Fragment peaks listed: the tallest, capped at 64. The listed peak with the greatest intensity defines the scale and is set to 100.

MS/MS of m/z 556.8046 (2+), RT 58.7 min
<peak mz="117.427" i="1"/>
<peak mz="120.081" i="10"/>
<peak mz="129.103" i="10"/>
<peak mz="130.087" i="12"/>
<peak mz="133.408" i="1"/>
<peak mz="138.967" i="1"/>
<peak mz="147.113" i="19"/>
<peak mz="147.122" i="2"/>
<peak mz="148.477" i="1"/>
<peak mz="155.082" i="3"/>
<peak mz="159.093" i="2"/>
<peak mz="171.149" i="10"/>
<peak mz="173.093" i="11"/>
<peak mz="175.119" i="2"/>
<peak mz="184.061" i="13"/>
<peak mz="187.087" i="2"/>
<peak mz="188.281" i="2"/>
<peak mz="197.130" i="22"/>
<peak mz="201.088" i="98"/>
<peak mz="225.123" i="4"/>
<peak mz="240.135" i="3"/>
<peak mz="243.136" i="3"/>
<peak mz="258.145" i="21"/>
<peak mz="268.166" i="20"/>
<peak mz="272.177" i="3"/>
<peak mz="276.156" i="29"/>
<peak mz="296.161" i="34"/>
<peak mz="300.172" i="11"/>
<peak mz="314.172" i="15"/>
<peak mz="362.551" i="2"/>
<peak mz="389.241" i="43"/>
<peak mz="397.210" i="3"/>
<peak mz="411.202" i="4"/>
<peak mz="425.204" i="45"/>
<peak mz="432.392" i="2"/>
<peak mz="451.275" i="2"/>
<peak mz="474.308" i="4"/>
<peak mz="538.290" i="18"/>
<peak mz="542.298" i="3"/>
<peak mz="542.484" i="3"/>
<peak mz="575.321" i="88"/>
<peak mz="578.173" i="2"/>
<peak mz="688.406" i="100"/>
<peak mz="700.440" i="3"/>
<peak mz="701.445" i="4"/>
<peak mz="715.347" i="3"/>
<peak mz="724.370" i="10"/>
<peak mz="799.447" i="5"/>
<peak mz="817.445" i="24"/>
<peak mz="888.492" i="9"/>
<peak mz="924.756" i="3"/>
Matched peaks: 147.113 (y(1)) | 276.156 (y(2)) | 389.241 (y(3)) | 575.321 (y(4)) | 688.406 (y(5)) | 817.445 (y(6)) | 888.492 (y(7)) | 225.123 (b(2)) | 296.161 (b(3)) | 425.204 (b(4)) | 538.290 (b(5)) | 724.370 (b(6)) | 129.103 (y(1)-H2O) | 130.087 (y(1)-NH3) | 258.145 (y(2)-H2O) | 197.130 (a(2)) | 268.166 (a(3)) | 397.210 (a(4)) | 173.093 (AE-CO internal) | 201.088 (AE internal) | 243.136 (EL internal) | 272.177 (LW-CO internal) | 300.172 (LW internal) | 314.172 (LAE internal) | 542.298 (ELWL internal) | 159.093 (imm(W))
First choice: (-17.03)-QLAELWLEK
Posterior probability: 0.99
Lower-ranked matches: none in contention
Calculated monoisotopic mass: 1111.5914 Da
Error: +3.0 ppm
Protein: Chondroitin sulfate synthase 3 (CHSY3, Q70JA7)

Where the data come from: The sample is from Homo sapiens. Fragmentation mode: HCD.